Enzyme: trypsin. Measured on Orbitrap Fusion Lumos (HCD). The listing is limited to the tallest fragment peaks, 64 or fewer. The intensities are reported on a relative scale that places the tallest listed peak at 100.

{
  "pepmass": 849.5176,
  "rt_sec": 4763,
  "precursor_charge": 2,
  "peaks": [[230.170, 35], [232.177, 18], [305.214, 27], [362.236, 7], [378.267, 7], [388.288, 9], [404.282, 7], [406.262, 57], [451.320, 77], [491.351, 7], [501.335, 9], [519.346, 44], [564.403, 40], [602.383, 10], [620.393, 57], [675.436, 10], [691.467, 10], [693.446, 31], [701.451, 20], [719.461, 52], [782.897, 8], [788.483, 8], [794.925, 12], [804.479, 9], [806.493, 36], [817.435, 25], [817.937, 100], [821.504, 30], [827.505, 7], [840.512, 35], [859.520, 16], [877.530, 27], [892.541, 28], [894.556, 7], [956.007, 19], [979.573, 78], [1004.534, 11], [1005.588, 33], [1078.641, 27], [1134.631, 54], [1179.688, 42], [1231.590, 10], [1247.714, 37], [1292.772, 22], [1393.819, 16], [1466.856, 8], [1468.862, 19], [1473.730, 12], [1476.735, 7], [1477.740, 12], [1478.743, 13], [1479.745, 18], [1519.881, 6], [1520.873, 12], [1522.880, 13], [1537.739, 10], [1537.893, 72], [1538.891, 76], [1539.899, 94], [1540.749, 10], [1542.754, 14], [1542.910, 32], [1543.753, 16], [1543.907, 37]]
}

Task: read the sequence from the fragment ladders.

The precursor, m/z 849.5176 with charge state 2+, has neutral mass 1697.021 Da.

Here is the y series, read from the C-terminus and starting from water plus a proton (19.018):
y1 451.320: +432.302 = K(+304.21)
y2 564.403: +113.083 = L/I
y3 693.446: +129.043 = E
y4 821.504: +128.058 = Q
y5 892.541: +71.037 = A
y6 979.573: +87.032 = S
y7 1078.641: +99.068 = V
y8 1179.688: +101.047 = T
y9 1292.772: +113.084 = L/I
From the last y ion to the intact peptide (MH+): 405.26 = T with the terminal +304.21

b series, reading in from the N-terminus, initial value a proton (1.007):
b1 406.262: +405.255 = T with the terminal +304.21
b2 519.346: +113.084 = L/I
b3 620.393: +101.047 = T
b4 719.461: +99.068 = V
b5 806.493: +87.032 = S
b6 877.530: +71.037 = A
b7 1005.588: +128.058 = Q
b8 1134.631: +129.043 = E
b9 1247.714: +113.083 = L/I
(MH+ - H2O) less the final b ion: 432.30 = K(+304.21)

(tmtpro)-TITVSAQELK(tmtpro) is the matched peptide, and its calculated mass is 1697.022 Da. Telling L from I takes more than these masses.

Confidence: secure, 99%
Annotation:
y1: 451.320
y2: 564.403
y3: 693.446
y4: 821.504
y5: 892.541
y6: 979.573
y7: 1078.641
y8: 1179.688
y9: 1292.772
b1: 406.262
b2: 519.346
b3: 620.393
b4: 719.461
b5: 806.493
b6: 877.530
b7: 1005.588
b8: 1134.631
b9: 1247.714
y3-18: 675.436
y4-17: 804.479
b2-18: 501.335
b3-18: 602.383
b4-18: 701.451
b5-18: 788.483
b6-18: 859.520
a1: 378.267
a2: 491.351
a4: 691.467
parent-18^2: 840.512
cleaved tag: 305.214